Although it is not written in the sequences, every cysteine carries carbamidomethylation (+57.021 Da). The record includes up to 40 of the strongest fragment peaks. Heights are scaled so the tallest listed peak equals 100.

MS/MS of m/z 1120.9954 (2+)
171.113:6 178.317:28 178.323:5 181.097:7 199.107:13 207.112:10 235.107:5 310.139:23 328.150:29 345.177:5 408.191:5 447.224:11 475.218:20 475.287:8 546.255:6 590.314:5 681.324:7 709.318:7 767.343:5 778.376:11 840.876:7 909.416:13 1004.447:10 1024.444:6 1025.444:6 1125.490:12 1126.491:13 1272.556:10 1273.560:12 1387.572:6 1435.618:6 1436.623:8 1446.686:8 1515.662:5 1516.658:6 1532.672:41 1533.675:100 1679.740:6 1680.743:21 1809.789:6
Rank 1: AYPTEFPYFTDMGMDTNIK
Assignment confidence: 99%
Formula: C102H145N21O32S2
Theoretical neutral mass: 2239.9806 Da
Error: -1.9 ppm
Bonds covered: 11 of 18
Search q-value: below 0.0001
Measured neutral mass: 2239.976 Da
Fragment matches: 1532.672 y(13); 328.150 int PTE; 310.139 int PTE-H2O; 475.218 int PTEF; 1126.491 y(10)+i; 909.416 y(8); 1273.560 y(11)+i; 1125.490 y(10); 778.376 y(7); 1272.556 y(11); 207.112 a(2); 1436.623 y(12)+i; 475.287 y(4); 709.318 b(6); 681.324 a(6); 1435.618 y(12); 1025.444 y(9)+i; 1024.444 y(9); 1679.740 y(14); 590.314 y(5); 408.191 int FPY; 235.107 b(2)

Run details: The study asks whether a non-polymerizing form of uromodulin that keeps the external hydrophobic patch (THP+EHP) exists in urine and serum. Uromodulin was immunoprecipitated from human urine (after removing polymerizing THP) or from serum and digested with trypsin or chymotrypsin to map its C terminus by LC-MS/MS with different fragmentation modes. Immunoprecipitation with anti-THP+EHP antibody; urea denaturation, TCEP reduction, chloroacetamide alkylation, PNGase F deglycosylation, trypsin/LysC or chymotrypsin digestion, C18 cleanup; Orbitrap Fusion Lumos (CID or EThcD) or Exploris 480 with FAIMS. Sample details: organism: Homo sapiens; method: Orbitrap Fusion Lumos, trypsin digest, EThcD. The digesting enzyme was trypsin. Fragmentation was carried out by HCD.